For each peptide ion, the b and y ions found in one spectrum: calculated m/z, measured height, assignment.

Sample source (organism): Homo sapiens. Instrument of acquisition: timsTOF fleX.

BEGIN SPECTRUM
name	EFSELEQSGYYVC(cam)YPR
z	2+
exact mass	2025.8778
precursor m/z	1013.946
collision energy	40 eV
# M/Z	Abundance	Ion
435.235	336	y3
493.193	596	b4
595.266	558	y4
606.277	721	b5
694.334	625	y5
735.320	635	b6
857.397	750	y6
863.378	433	b7
950.410	1000	b8
1007.432	740	b9
1020.461	798	y7
1077.482	452	y8
1164.514	548	y9
1170.495	510	b10
1292.573	327	y10
1333.558	635	b11
1421.615	240	y11
END SPECTRUM

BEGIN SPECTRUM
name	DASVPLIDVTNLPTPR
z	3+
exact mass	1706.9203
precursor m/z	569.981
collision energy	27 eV
# M/Z	Abundance	Ion
274.103	380	b3
373.172	231	b4
373.219	339	y3
470.272	724	y4
583.309	249	b6
583.356	208	y5
668.385	1000	y12^2
696.393	72	b7
697.399	701	y6
717.919	321	y13^2
798.447	235	y7
811.420	262	b8
897.515	190	y8
910.488	68	b9
1012.542	172	y9
1125.626	217	y10
END SPECTRUM

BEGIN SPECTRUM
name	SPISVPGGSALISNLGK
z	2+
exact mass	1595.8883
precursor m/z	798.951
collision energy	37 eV
# M/Z	Abundance	Ion
298.176	580	b3
385.208	352	b4
431.261	515	y4
484.277	786	b5
518.293	196	y5
581.329	199	b6
631.377	301	y6
695.372	239	b8
744.461	308	y7
782.404	312	b9
815.499	243	y8
902.531	217	y9
959.552	279	y10
966.525	120	b11
1016.573	196	y11
1079.609	210	b12
1113.626	1000	y12
1212.695	380	y13
1299.727	250	y14
END SPECTRUM

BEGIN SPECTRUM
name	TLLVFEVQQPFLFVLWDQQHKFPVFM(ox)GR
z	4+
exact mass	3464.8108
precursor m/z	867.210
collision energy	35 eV
# M/Z	Abundance	Ion
215.139	354	b2
328.223	756	b3
427.292	811	b4
526.244	520	y4
567.797	441	y9^2
574.360	433	b5
631.827	394	y10^2
695.856	433	y11^2
703.403	1000	b6
722.365	567	y6
802.471	708	b7
846.409	646	y13^2
869.434	921	y7
902.951	764	y14^2
930.529	331	b8
1026.020	536	y16^2
1058.588	370	b9
1082.562	614	y17^2
1156.096	110	y18^2
1204.622	291	y19^2
1268.651	236	y20^2
1332.681	370	y21^2
1382.215	827	y22^2
END SPECTRUM

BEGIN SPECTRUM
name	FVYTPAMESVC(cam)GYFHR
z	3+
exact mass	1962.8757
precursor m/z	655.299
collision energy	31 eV
# M/Z	Abundance	Ion
247.144	540	b2
311.658	478	y4^2
312.178	504	y2
410.207	384	b3
420.185	656	y6^2
459.246	692	y3
511.255	379	b4
608.308	299	b5
643.276	330	y10^2
678.795	259	y11^2
679.331	339	y5
679.345	192	b6
727.321	1000	y12^2
777.845	478	y13^2
810.385	388	b7
839.362	862	y6
859.377	696	y14^2
908.911	500	y15^2
938.430	170	y7
939.428	379	b8
1025.462	531	y8
1026.460	496	b9
1154.505	237	y9
1285.545	138	y10
1285.559	295	b11
1356.582	433	y11
1453.635	196	y12
END SPECTRUM

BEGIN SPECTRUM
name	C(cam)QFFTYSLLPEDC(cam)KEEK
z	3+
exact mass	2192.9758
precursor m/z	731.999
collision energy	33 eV
# M/Z	Abundance	Ion
276.155	295	y2
289.096	339	b2
347.165	295	y5^2
405.198	217	y3
436.165	309	b3
517.727	1000	y8^2
533.293	207	y4
574.269	305	y9^2
583.233	309	b4
630.811	271	y10^2
674.327	366	y11^2
684.281	278	b5
693.324	98	y5
755.858	139	y12^2
806.382	369	y13^2
808.351	129	y6
847.344	288	b6
879.916	295	y14^2
934.376	363	b7
937.393	95	y7
953.451	292	y15^2
1034.446	685	y8
1047.460	261	b8
1147.530	254	y9
1160.545	203	b9
1347.646	169	y11
END SPECTRUM

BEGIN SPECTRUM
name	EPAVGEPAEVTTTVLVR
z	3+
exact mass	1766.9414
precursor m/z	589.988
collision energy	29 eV
# M/Z	Abundance	Ion
274.187	580	y2
387.271	319	y3
397.208	309	b4
444.779	548	y8^2
454.230	154	b5
486.340	473	y4
583.272	899	b6
587.388	511	y5
593.346	782	y11^2
686.378	463	y13^2
688.435	776	y6
751.362	234	b8
789.483	1000	y7
880.405	787	b9
888.551	399	y8
979.473	170	b10
1017.594	266	y9
1185.684	138	y11
END SPECTRUM